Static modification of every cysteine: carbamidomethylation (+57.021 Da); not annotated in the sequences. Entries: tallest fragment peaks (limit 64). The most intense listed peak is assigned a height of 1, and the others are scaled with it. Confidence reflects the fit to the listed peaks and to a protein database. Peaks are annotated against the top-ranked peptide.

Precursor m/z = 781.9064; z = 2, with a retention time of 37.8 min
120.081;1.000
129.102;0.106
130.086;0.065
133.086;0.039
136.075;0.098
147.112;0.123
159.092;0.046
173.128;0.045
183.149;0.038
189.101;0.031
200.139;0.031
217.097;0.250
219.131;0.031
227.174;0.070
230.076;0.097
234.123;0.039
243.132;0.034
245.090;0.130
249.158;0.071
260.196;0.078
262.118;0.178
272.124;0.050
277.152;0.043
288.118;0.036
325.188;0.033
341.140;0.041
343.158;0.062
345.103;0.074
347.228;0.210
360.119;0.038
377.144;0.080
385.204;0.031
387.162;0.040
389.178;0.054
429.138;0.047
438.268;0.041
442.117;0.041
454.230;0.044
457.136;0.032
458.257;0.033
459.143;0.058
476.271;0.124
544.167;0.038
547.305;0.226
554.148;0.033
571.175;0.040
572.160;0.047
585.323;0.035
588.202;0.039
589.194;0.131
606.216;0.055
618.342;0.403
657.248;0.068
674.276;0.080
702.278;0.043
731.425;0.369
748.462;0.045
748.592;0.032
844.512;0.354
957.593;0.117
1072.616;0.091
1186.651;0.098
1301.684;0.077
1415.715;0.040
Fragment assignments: 147.11 y1 +K; 260.20 y2 +L; 347.23 y3 +S; 476.27 y4 +E; 547.31 y5 +A; 618.34 y6 +A; 731.43 y7 +L; 844.51 y8 +L; 957.59 y9 +L; 1072.62 y10 +D; 1186.65 y11 +N; 1301.68 y12 +D; 1415.72 y13 +N; 262.12 b2 +FN; 377.14 b3 +D; 606.22 b5 +ND; 129.10 y1-H2O; 130.09 y1-NH3; 458.26 y4-H2O; 585.32 y11-NH3^2+; 245.09 b2-NH3; 360.12 b3-NH3; 588.20 b5-H2O; 589.19 b5-NH3; 702.28 b6-NH3; 234.12 a2; 227.17 internal LL; 230.08 internal ND; 272.12 internal AAE; 288.12 internal AES; 343.16 internal NDL; 345.10 internal DND; 385.20 internal LAAE; 459.14 internal NDND; 120.08 imm. F
Candidate sequences:
1) FNDNDLLLAAESLK	99%
Modified residues: none | Chemical formula: C69H111N17O24 | Precursor error: -0.3 ppm | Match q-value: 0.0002 | Protein match: Early transcribed membrane protein 10.2 (PF3D7_1033200, Q8IJ76) | Taxon: Plasmodium falciparum | Observed mass: 1561.798 Da | Order not fixed by the main ion series: none

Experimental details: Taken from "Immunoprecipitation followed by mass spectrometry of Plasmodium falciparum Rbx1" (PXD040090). Sample: Plasmodium falciparum 3D7. Sample details: genotype: episomal PfRbx1-myc expression; treatment: Myc-Trap immunoprecipitation; extract: anti-Myc immunoprecipitate eluate. Proteins were cut into peptides with trypsin. Setup: Q Exactive HF, HCD.